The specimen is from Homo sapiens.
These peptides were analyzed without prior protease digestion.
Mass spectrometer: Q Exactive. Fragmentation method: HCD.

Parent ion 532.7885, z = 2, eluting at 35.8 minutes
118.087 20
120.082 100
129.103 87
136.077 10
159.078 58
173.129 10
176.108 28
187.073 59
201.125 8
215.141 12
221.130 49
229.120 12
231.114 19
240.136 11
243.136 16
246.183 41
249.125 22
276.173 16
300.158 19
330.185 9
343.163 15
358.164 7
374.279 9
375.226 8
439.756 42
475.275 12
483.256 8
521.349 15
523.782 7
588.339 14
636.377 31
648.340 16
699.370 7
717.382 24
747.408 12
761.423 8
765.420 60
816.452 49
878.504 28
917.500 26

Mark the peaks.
{"118.087": "y1 +V", "246.183": "y2 +K", "374.279": "y3 +K", "521.349": "y4 +F", "636.377": "y5 +D", "765.420": "y6 +E", "878.504": "y7 +L", "439.756": "y7^2+", "475.275": "y8^2+ +A", "187.073": "b2 +DA", "300.158": "b3 +L", "747.408": "y6-18", "159.078": "a2", "523.782": "precursor-18^2+", "215.141": "int(LE-28)", "243.136": "int(LE)", "276.173": "int(FK)", "358.164": "int(LED)", "120.082": "imm F"}

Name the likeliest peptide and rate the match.
DALEDFKKV - 99%

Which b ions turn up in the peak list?
b2 and b3.

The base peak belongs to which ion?
The ion observed at m/z 120.082 is imm F. It represents the immonium ion of phenylalanine.

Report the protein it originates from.
Tetratricopeptide repeat protein 32 (TTC32, Q5I0X7), residues 110 to 118.

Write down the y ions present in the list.
y1, y2, y3, y4, y5, y6, y7 and y8.